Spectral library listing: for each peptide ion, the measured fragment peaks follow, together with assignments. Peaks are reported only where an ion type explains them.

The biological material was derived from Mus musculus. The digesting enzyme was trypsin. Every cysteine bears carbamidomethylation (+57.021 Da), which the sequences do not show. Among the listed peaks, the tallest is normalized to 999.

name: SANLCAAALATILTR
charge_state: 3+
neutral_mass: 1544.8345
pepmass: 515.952
mz_values: [115.0865, 131.0814, 133.0428, 143.0819, 145.0974, 157.1330, 158.0916, 159.0763, 173.0920, 175.1190, 185.1277, 187.1438, 197.1278, 200.1389, 204.0794, 214.1179, 215.1391, 228.1338, 232.0745, 259.1395, 268.1659, 273.1187, 276.1669, 286.1775, 299.1709, 303.1112, 328.7072, 368.1931, 372.2247, 374.1496, 385.2493, 386.2018, 388.1615, 389.2503, 502.3336, 546.2378, 599.2587, 600.2464, 603.3817, 617.2692, 656.4095, 670.2982, 671.2820, 674.4190, 688.3072, 741.3368, 742.3174, 759.3414, 769.4952, 787.5041, 840.5332, 855.4044, 858.5393, 872.4249, 911.5615, 929.5818, 982.6071, 1000.6084, 1160.6434]
intensity_values: [37, 379, 77, 52, 40, 122, 37, 242, 53, 333, 78, 465, 65, 134, 78, 53, 221, 73, 75, 106, 57, 189, 215, 42, 56, 200, 69, 46, 76, 102, 46, 95, 56, 721, 426, 43, 37, 83, 999, 130, 268, 90, 109, 978, 138, 106, 175, 221, 173, 266, 161, 39, 199, 73, 134, 107, 70, 66, 43]
ion: ["internal AA-CO", "a2", "C(cam) immonium", "internal AA", "internal AT-CO", "internal AL-CO", "y1-NH3", "b2", "internal AT", "y1", "internal AL", "internal TI-CO", "internal TI-H2O", "internal NL-CO", "internal CA-CO", "internal AAA", "internal TI", "internal NL", "internal CA", "y2-NH3", "internal LAT-H2O", "b3", "y2", "internal LAT", "internal ANL", "internal CAA", "y6-H2O²⁺", "b4-H2O", "y3-NH3", "internal CAAA", "y7-H2O²⁺", "b4", "internal NLC", "y3", "y4", "b5", "b6-H2O", "b6-NH3", "y5", "b6", "y6-H2O", "b7-H2O", "b7-NH3", "y6", "b7", "b8-H2O", "b8-NH3", "b8", "y7-H2O", "y7", "y8-H2O", "b9-NH3", "y8", "b9", "y9-H2O", "y9", "y10-H2O", "y10", "y11"]
Certainty: 99%

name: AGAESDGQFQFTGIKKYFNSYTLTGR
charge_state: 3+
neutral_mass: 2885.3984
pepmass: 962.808
mz_values: [101.0711, 102.0553, 120.0807, 129.0660, 136.0757, 175.1188, 200.1030, 201.0864, 232.1408, 258.1078, 301.1503, 329.1448, 547.3198, 675.3478, 698.2747, 710.3851, 739.3900, 797.4106, 824.4444, 874.9667, 911.4536, 939.1275, 948.5027, 956.7897, 1003.5238, 1004.0224, 1012.5264, 1058.5330, 1086.0657, 1141.5879, 1150.1072, 1178.6090, 1221.5831, 1227.6119, 1236.1187, 1270.6091, 1271.1283, 1279.6340, 1344.1489, 1349.6766]
intensity_values: [203, 134, 174, 469, 344, 194, 632, 364, 90, 217, 256, 225, 163, 124, 130, 148, 316, 189, 183, 226, 259, 129, 373, 165, 121, 232, 289, 470, 610, 133, 205, 727, 528, 147, 517, 159, 209, 999, 188, 353]
ion: ["a2", "E immonium", "F immonium", "b2", "Y immonium", "y1", "b3", "internal AE", "y2", "internal GAE", "a4", "b4", "y5", "y11²⁺", "b8-H2O", "y6", "y12²⁺", "y7", "y14²⁺", "y15²⁺", "y8", "y25³⁺", "y16²⁺", "precursor-H2O³⁺", "y17-H2O²⁺", "y17-NH3²⁺", "y17²⁺", "y9", "y18²⁺", "y19-NH3²⁺", "y19²⁺", "y20²⁺", "y10", "y21-NH3²⁺", "y21²⁺", "y22-H2O²⁺", "y22-NH3²⁺", "y22²⁺", "y23²⁺", "y11"]
Certainty: 99%